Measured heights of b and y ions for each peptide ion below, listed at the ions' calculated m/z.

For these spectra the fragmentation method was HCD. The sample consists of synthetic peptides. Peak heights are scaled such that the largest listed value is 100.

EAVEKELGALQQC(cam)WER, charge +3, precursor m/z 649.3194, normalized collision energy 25
175.119|15 = y1; 201.087|12 = b2; 300.155|6 = b3
304.162|15 = y2; 325.639|6 = y4^2; 389.669|9 = y5^2
429.198|3 = b4; 453.698|22 = y6^2; 464.243|8 = b9^2
490.241|27 = y3; 510.240|20 = y7^2; 520.785|3 = b10^2
545.759|3 = y8^2; 557.293|3 = b5; 574.269|7 = y9^2
584.814|5 = b11^2; 650.271|65 = y4; 686.336|2 = b6
728.859|2 = b13^2; 759.380|9 = y12^2; 778.330|100 = y5
799.420|5 = b7; 823.901|18 = y13^2; 856.441|5 = b8
873.436|22 = y14^2; 906.389|64 = y6; 908.954|4 = y15^2
927.478|49 = b9; 1019.473|10 = y7; 1040.562|16 = b10
1090.510|1 = y8; 1147.531|2 = y9; 1168.621|4 = b11

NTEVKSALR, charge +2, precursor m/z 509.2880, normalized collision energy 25
175.119|26 = y1; 216.098|95 = b2; 287.687|3 = y5^2
288.203|6 = y2; 337.221|9 = y6^2; 345.140|56 = b3
359.240|12 = y3; 401.743|49 = y7^2; 444.209|32 = b4
446.272|77 = y4; 452.267|92 = y8^2; 572.304|4 = b5
574.367|100 = y5; 659.336|6 = b6; 673.436|86 = y6
730.373|4 = b7; 802.478|89 = y7; 843.457|9 = b8
903.526|8 = y8

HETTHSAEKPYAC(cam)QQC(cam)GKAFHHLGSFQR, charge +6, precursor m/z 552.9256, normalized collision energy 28
175.119|5 = y1; 267.109|11 = b2; 303.635|18 = b5^2
347.151|7 = b6^2; 354.195|5 = y6^2; 422.725|31 = y7^2
427.867|4 = b11^3; 447.191|10 = b8^2; 469.204|10 = b4
491.254|5 = y8^2; 504.889|5 = b13^3; 511.239|12 = b9^2
537.278|9 = y4; 547.576|15 = b14^3; 590.262|5 = b15^3
594.299|100 = y5; 600.307|10 = y10^2; 641.297|7 = b11^2
654.305|14 = y16^3; 676.815|4 = b12^2; 677.984|10 = y17^3
692.865|9 = y12^2; 707.383|44 = y6; 732.339|9 = y18^3
764.690|20 = y19^3; 772.881|7 = y13^2; 823.699|10 = b21^3
844.442|7 = y7; 980.955|4 = y16^2

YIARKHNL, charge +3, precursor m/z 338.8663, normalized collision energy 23
132.102|4 = y1; 246.145|6 = y2; 369.722|87 = y6^2
385.227|4 = b6^2; 426.264|100 = y7^2; 738.437|5 = y6

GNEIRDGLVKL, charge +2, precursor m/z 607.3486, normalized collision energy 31
132.102|3 = y1; 172.072|5 = b2; 260.197|48 = y2
301.114|5 = b3; 343.167|1 = b6^2; 359.265|5 = y3
428.220|1 = b8^2; 457.295|4 = y8^2; 521.816|1 = y9^2
529.371|4 = y5; 541.801|2 = b10^2; 570.299|5 = b5
685.326|9 = b6; 742.348|9 = b7; 800.499|3 = y7
855.432|50 = b8; 913.583|3 = y8; 954.500|100 = b9
1042.625|2 = y9; 1082.595|2 = b10

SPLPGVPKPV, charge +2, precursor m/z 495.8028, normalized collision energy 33
185.092|72 = b2; 215.139|77 = y2; 270.181|1 = y5^2
298.176|23 = b3; 343.234|3 = y3; 347.218|47 = y7^2
395.229|2 = b4; 403.760|2 = y8^2; 437.263|1 = b9^2
440.287|53 = y4; 452.250|2 = b5; 539.355|4 = y5
551.319|7 = b6; 596.377|13 = y6; 693.429|100 = y7
776.466|1 = b8; 806.513|10 = y8; 903.566|1 = y9